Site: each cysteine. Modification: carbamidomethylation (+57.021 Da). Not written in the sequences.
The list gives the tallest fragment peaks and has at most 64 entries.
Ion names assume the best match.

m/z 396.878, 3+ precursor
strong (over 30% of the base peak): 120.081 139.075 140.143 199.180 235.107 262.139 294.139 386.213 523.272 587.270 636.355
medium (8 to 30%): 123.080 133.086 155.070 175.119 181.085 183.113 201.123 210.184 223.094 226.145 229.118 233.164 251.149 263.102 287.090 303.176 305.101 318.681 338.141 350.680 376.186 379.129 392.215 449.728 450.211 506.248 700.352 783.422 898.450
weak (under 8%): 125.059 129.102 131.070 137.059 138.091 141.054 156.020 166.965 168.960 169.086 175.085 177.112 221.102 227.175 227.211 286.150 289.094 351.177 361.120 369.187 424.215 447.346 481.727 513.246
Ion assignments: 175.119 (y1 +R); 303.176 (y2 +Q); 450.211 (y3 +M[+15.9949]); 587.270 (y4 +H); 294.139 (y4^2); 700.352 (y5 +L); 350.680 (y5^2); 424.215 (y6^2 +F); 481.727 (y7^2 +D); 227.175 (b2 +IL); 286.150 (y2-17); 386.213 (y3-64); 523.272 (y4-64); 262.139 (y4-64^2); 636.355 (y5-64); 318.681 (y5-64^2); 783.422 (y6-64); 392.215 (y6-64^2); 898.450 (y7-64); 449.728 (y7-64^2); 199.180 (a2); 376.186 (int LDF); 513.246 (int DFLH); 120.081 (imm. F)
Leading candidate: ILDFLHM[+15.9949]QR (confident)
Chemical formula: C53H85N15O14S
Backbone bonds with an ion: 7 of 8
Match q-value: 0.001
Neutral mass: 1187.612 Da
Termini: one end was not made by the enzyme
Order taken from the database: none

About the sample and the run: The sample originates from Arabidopsis thaliana. Sample conditions: material: recombinant GST-RCD1 protein; treatment: in vitro kinase assay with GST-PPK2; extract: TiO2 phosphopeptide enrichment. Enzyme used for proteolysis: trypsin. Instrument: Q Exactive HF, HCD.